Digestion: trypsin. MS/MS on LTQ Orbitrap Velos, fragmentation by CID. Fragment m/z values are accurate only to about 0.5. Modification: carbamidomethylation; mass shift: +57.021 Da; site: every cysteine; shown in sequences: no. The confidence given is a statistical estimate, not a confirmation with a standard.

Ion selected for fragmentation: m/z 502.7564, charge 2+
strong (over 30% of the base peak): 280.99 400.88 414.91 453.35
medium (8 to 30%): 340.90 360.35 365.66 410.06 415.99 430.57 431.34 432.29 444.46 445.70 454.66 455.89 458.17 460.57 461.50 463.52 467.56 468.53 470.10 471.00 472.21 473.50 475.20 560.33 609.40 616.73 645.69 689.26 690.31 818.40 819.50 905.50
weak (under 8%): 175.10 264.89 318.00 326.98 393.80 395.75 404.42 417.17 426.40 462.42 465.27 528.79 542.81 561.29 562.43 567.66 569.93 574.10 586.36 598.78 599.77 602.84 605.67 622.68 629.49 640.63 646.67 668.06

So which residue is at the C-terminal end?
Arginine, R.

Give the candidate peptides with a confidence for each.
VSEEEAGKR
Reliability: 0.99

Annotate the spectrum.
175.10 → y1
360.35 → y3
431.34 → y4
560.33 → y5
280.99 → y5 2+
689.26 → y6
818.40 → y7
905.50 → y8
453.35 → y8 2+
400.88 → y7-H2O 2+
561.29 → y5 M+1
690.31 → y6 M+1
819.50 → y7 M+1

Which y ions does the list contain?
y1, y3, y4, y5, y6, y7 and y8.

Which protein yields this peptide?
Protochlorophyllide reductase C, chloroplastic (PORC, O48741), residues 339 to 347 (not unique: other genes encoding it, 1).